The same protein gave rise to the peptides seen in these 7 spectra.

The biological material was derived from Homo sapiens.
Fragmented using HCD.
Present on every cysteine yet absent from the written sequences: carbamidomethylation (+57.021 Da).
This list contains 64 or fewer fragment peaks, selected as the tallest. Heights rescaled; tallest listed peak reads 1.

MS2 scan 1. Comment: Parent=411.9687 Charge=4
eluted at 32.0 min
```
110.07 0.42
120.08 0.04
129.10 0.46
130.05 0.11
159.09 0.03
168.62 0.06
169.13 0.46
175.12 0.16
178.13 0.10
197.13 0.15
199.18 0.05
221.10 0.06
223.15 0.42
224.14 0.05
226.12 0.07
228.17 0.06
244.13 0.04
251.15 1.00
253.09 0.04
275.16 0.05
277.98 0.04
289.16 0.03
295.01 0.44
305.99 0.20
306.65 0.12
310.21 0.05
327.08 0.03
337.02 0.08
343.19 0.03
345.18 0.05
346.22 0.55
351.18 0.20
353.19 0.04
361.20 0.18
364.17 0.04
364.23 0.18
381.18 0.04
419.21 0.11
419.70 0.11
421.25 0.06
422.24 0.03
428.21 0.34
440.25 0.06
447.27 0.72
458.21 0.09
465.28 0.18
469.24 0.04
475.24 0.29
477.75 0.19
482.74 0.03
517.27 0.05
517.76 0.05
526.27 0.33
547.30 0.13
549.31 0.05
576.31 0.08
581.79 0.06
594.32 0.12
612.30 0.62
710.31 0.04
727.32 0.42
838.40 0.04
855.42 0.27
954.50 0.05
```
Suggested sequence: HLLTEPVKDHNWR 0.99
Ion assignments: 110.07 [imm(H)], 159.09 [imm(W)], 169.13 [PV-28 internal], 175.12 [y(1)], 197.13 [PV internal], 223.15 [a(2)], 224.14 [b(4)-18^2], 228.17 [VK internal], 244.13 [KD internal], 251.15 [b(2)], 253.09 [DH internal], 306.65 [y(4)^2], 346.22 [b(3)-18], 351.18 [y(8)^3], 361.20 [y(2)], 364.17 [y(5)^2], 364.23 [b(3)], 381.18 [KDH internal], 419.21 [y(6)-18^2], 419.70 [y(6)-17^2], 428.21 [y(6)^2], 440.25 [PVKD internal], 447.27 [b(4)-18], 458.21 [y(3)-17], 465.28 [b(4)], 469.24 [y(7)-17^2], 475.24 [y(3)], 477.75 [y(7)^2], 517.27 [y(8)-18^2], 517.76 [y(8)-17^2], 526.27 [y(8)^2], 576.31 [b(5)-18], 581.79 [y(9)-18^2], 594.32 [b(5)], 612.30 [y(4)], 727.32 [y(5)], 838.40 [y(6)-17], 855.42 [y(6)]

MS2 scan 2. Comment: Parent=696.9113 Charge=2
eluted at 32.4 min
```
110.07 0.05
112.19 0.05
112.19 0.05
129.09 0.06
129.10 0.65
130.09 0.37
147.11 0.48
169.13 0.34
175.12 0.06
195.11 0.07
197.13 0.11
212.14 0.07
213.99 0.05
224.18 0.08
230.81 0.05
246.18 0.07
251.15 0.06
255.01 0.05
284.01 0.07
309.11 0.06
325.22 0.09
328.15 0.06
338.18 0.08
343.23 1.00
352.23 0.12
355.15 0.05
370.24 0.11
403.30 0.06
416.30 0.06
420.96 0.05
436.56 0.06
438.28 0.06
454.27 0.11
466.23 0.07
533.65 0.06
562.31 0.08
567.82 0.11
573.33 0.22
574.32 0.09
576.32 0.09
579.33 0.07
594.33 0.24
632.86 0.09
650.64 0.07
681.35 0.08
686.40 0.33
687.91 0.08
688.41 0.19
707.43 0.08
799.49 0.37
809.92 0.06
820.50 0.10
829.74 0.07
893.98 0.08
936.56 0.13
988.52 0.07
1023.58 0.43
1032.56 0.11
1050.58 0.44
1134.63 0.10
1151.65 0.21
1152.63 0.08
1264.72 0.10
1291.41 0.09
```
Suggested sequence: KLQSHLLTEPVK 0.99
Ion assignments: 110.07 [imm(H)], 129.10 [y(1)-18], 130.09 [y(1)-17], 147.11 [y(1)], 169.13 [PV-28 internal], 197.13 [PV internal], 224.18 [b(2)-18], 246.18 [y(2)], 251.15 [HL internal], 325.22 [y(3)-18], 328.15 [TEP internal], 338.18 [SHL internal], 343.23 [y(3)], 352.23 [b(3)-18], 370.24 [b(3)], 454.27 [y(4)-18], 567.82 [y(10)-17^2], 573.33 [y(5)], 574.32 [b(10)^2], 576.32 [y(10)^2], 594.33 [b(5)], 632.86 [y(11)^2], 686.40 [y(6)], 687.91 [precursor-18^2], 688.41 [precursor-17^2], 707.43 [b(6)], 799.49 [y(7)], 820.50 [b(7)], 936.56 [y(8)], 1023.58 [y(9)], 1032.56 [b(9)-18], 1050.58 [b(9)], 1134.63 [y(10)-17], 1151.65 [y(10)], 1264.72 [y(11)]

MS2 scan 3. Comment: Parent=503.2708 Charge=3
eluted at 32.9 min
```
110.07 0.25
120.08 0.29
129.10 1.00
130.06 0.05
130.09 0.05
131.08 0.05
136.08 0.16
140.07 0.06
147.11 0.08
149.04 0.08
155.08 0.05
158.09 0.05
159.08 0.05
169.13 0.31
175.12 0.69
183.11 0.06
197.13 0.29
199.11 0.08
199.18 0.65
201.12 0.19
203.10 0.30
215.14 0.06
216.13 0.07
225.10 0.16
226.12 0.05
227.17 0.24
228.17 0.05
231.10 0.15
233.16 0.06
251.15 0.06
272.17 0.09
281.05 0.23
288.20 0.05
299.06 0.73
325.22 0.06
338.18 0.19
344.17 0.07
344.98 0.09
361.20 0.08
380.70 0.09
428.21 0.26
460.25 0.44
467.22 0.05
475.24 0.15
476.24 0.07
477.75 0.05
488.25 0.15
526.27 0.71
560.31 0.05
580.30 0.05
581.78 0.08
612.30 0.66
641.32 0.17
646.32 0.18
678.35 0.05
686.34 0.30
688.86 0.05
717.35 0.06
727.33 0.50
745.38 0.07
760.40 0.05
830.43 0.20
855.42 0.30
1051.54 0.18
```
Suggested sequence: LLTEPVKDHNWR 0.99
Ion assignments: 110.07 [imm(H)], 158.09 [y(1)-17], 169.13 [PV-28 internal], 175.12 [y(1)], 197.13 [PV internal], 199.18 [a(2)], 203.10 [TE-28 internal], 215.14 [LT internal], 227.17 [b(2)], 228.17 [VK internal], 231.10 [TE internal], 325.22 [PVK internal], 344.17 [y(2)-17], 361.20 [y(2)], 428.21 [y(6)^2], 475.24 [y(3)], 477.75 [y(7)^2], 526.27 [y(8)^2], 581.78 [y(9)-18^2], 612.30 [y(4)], 641.32 [y(10)^2], 688.86 [y(11)-18^2], 727.33 [y(5)], 855.42 [y(6)], 1051.54 [y(8)]

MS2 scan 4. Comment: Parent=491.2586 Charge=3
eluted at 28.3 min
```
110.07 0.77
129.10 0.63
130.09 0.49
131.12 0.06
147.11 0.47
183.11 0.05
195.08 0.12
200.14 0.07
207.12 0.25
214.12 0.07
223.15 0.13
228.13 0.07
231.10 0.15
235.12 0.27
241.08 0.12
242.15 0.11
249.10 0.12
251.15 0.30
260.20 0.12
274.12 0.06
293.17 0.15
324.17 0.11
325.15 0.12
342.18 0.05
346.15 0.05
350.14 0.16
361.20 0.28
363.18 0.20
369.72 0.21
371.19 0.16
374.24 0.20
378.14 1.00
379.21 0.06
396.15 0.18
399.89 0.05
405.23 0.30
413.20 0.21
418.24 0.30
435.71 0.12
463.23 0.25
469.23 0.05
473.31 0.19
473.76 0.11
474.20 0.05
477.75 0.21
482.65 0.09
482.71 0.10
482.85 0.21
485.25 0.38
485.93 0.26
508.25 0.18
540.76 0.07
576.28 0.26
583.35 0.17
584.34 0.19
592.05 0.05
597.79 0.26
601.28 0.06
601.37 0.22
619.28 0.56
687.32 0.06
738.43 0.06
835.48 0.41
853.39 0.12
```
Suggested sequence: EEHLQPHQVNIK 0.99
Ion assignments: 110.07 [imm(H)], 129.10 [y(1)-18], 130.09 [y(1)-17], 147.11 [y(1)], 200.14 [QV-28 internal], 207.12 [PH-28 internal], 214.12 [VN internal], 223.15 [HL-28 internal], 228.13 [QV internal], 231.10 [a(2)], 235.12 [PH internal], 241.08 [b(2)-18], 242.15 [LQ internal], 251.15 [HL internal], 260.20 [y(2)], 342.18 [QVN internal], 363.18 [QPH internal], 369.72 [y(6)^2], 374.24 [y(3)], 378.14 [b(3)-18], 379.21 [HLQ internal], 396.15 [b(3)], 405.23 [y(10)^3], 418.24 [y(7)^2], 473.31 [y(4)], 473.76 [y(8)-17^2], 485.25 [precursor-18^3], 508.25 [EHLQ internal], 540.76 [b(9)-18^2], 576.28 [PHQVN internal], 584.34 [y(5)-17], 597.79 [b(10)-18^2], 601.37 [y(5)], 619.28 [b(5)-18], 738.43 [y(6)], 835.48 [y(7)], 853.39 [b(7)-18]

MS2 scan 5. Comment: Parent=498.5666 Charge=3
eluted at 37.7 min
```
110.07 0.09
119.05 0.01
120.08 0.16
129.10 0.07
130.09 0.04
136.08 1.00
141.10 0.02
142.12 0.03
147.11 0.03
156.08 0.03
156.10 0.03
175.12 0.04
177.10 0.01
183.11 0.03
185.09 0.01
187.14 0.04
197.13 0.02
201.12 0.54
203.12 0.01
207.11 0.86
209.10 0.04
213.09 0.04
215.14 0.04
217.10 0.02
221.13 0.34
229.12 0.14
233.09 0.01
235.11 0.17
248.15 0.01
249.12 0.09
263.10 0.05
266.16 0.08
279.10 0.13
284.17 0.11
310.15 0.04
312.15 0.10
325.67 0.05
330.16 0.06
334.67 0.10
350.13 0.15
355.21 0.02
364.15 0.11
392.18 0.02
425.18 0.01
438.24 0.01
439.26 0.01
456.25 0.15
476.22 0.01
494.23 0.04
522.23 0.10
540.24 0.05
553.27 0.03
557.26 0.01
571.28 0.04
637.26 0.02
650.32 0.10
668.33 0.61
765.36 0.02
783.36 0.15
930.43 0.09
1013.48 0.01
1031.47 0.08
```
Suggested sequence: AYDITFDPDTAHK 0.99
Ion assignments: 110.07 [imm(H)], 120.08 [imm(F)], 129.10 [y(1)-18], 130.09 [y(1)-17], 136.08 [imm(Y)], 147.11 [y(1)], 185.09 [DP-28 internal], 187.14 [IT-28 internal], 197.13 [IT-18 internal], 201.12 [DI-28 internal], 207.11 [a(2)], 209.10 [AH internal], 213.09 [DP internal], 215.14 [IT internal], 217.10 [b(2)-18], 221.13 [TF-28 internal], 229.12 [DI internal], 235.11 [b(2)], 249.12 [TF internal], 263.10 [FD internal], 266.16 [y(2)-18], 279.10 [YD internal], 284.17 [y(2)], 310.15 [TAH internal], 312.15 [DIT-18 internal], 325.67 [y(6)-18^2], 330.16 [DIT internal], 334.67 [y(6)^2], 350.13 [b(3)], 355.21 [y(3)], 364.15 [TFD internal], 392.18 [y(7)^2], 425.18 [DTAH internal], 438.24 [y(4)-18], 456.25 [y(4)], 522.23 [PDTAH internal], 553.27 [y(5)-18], 571.28 [y(5)], 650.32 [y(6)-18], 668.33 [y(6)], 765.36 [y(7)-18], 783.36 [y(7)], 930.43 [y(8)], 1031.47 [y(9)]

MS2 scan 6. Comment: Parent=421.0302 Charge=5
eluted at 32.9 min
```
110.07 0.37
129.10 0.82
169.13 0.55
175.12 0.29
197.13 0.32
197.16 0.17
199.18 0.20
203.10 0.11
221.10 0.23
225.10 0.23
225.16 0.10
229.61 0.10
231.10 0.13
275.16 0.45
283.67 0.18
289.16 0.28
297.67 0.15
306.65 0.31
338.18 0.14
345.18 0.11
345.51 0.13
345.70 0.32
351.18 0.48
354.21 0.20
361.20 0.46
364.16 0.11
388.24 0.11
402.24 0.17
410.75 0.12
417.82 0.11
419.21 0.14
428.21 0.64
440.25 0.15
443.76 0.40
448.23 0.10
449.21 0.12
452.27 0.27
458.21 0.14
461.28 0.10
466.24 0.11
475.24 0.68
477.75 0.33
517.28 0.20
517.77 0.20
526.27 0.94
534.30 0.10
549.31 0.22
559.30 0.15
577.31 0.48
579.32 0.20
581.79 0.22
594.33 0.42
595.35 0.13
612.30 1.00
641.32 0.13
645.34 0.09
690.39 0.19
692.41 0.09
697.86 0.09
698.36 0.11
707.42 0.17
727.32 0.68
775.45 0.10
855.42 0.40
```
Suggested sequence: KLQSHLLTEPVKDHNWR 0.99
Ion assignments: 110.07 [imm(H)], 169.13 [PV-28 internal], 175.12 [y(1)], 197.13 [PV internal], 203.10 [TE-28 internal], 225.10 [SH internal], 225.16 [b(2)-17], 229.61 [y(3)-17^2], 231.10 [TE internal], 289.16 [b(5)-17^2], 297.67 [b(5)^2], 306.65 [y(4)^2], 338.18 [SHL internal], 345.70 [b(6)-17^2], 351.18 [y(8)^3], 354.21 [b(6)^2], 361.20 [y(2)], 364.16 [y(5)^2], 402.24 [b(7)-17^2], 410.75 [b(7)^2], 419.21 [y(6)-18^2], 428.21 [y(6)^2], 440.25 [b(4)-17], 452.27 [b(8)-18^2], 458.21 [y(3)-17], 461.28 [b(8)^2], 466.24 [LQSH internal], 475.24 [y(3)], 477.75 [y(7)^2], 517.28 [b(9)-17^2], 526.27 [y(8)^2], 577.31 [b(5)-17], 581.79 [y(9)-18^2], 594.33 [b(5)], 612.30 [y(4)], 641.32 [y(10)^2], 690.39 [b(6)-17], 697.86 [y(11)^2], 698.36 [y(11)^2 iso1], 707.42 [b(6)], 727.32 [y(5)], 855.42 [y(6)]

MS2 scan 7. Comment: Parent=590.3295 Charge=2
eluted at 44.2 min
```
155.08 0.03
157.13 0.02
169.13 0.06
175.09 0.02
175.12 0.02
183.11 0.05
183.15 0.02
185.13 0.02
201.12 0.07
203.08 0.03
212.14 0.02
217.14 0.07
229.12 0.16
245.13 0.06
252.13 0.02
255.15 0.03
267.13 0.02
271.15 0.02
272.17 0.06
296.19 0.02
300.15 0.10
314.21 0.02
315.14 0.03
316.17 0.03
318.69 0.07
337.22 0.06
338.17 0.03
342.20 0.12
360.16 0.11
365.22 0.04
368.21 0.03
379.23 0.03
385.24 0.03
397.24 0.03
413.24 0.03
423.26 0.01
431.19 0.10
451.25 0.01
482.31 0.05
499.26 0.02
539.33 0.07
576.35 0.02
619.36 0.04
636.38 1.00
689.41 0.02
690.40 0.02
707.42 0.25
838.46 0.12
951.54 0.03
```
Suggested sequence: LDLMAPGPLPR 0.99
Ion assignments: 155.08 [PG internal], 175.09 [MA-28 internal], 175.12 [y(1)], 201.12 [a(2)], 203.08 [MA internal], 217.14 [LM-28 internal], 229.12 [b(2)], 245.13 [LM internal], 252.13 [PGP internal], 255.15 [y(2)-17], 272.17 [y(2)], 314.21 [a(3)], 316.17 [LMA internal], 318.69 [y(6)^2], 342.20 [b(3)], 360.16 [DLM internal], 365.22 [PGPL internal], 431.19 [DLMA internal], 482.31 [y(4)], 539.33 [y(5)], 619.36 [y(6)-17], 636.38 [y(6)], 690.40 [y(7)-17], 707.42 [y(7)], 838.46 [y(8)], 951.54 [y(9)]

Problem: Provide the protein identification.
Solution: Tripartite motif-containing protein 16 (TRIM16, O95361).

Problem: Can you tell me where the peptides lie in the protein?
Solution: LDLMAPGPLPR (4-14), EEHLQPHQVNIK (102-113), KLQSHLLTEPVK (113-124), KLQSHLLTEPVKDHNWR (113-129), HLLTEPVKDHNWR (117-129), LLTEPVKDHNWR (118-129), AYDITFDPDTAHK (372-384).

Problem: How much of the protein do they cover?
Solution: Sequence coverage is 9% (52 of 564 residues).